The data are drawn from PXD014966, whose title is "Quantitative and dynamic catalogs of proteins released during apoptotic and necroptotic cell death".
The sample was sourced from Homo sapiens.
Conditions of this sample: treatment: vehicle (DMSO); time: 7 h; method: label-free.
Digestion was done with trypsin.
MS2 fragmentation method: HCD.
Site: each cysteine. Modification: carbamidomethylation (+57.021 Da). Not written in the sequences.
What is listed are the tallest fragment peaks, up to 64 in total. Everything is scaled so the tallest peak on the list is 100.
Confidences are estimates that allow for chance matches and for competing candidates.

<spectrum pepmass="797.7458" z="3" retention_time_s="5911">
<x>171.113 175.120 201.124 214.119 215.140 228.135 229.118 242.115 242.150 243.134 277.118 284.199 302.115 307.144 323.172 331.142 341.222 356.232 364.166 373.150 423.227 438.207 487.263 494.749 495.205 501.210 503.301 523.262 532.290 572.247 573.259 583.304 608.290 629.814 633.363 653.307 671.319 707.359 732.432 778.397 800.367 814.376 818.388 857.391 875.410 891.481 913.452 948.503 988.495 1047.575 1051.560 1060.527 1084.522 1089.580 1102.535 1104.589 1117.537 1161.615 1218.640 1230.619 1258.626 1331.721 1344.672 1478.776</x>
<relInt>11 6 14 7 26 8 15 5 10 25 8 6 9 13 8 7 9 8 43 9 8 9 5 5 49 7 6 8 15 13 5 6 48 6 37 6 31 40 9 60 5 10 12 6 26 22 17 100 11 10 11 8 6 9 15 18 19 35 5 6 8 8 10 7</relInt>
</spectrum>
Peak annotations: [(307.144, "y2"), (364.166, "y3"), (495.205, "y4"), (608.290, "y5"), (707.359, "y6"), (778.397, "y7"), (891.481, "y8"), (948.503, "y9"), (1047.575, "y10"), (1104.589, "y11"), (1161.615, "y12"), (1331.721, "y14"), (1478.776, "y15"), (243.134, "b2"), (583.304, "b6"), (814.376, "b8"), (913.452, "b9"), (1060.527, "b10"), (1117.537, "b11"), (1230.619, "b12"), (1344.672, "b14"), (215.140, "a2"), (171.113, "internal AV"), (214.119, "internal GGV"), (228.135, "internal GLG"), (242.115, "internal PGS"), (242.150, "internal GLA"), (284.199, "internal LAV"), (331.142, "internal VCA"), (341.222, "internal VGLA"), (501.210, "internal PGSVC"), (572.247, "internal PGSVCA")]
Assignment: LEPGSVCAVFGLGGVGLAVIMGCK, 0.99
Mods: only the fixed ones | Chemical formula: C105H175N27O30S3 | Calculated monoisotopic mass: 2390.2160 Da | From protein: Alcohol dehydrogenase class-3 (ADH5, P11766) | Position in protein: 189-212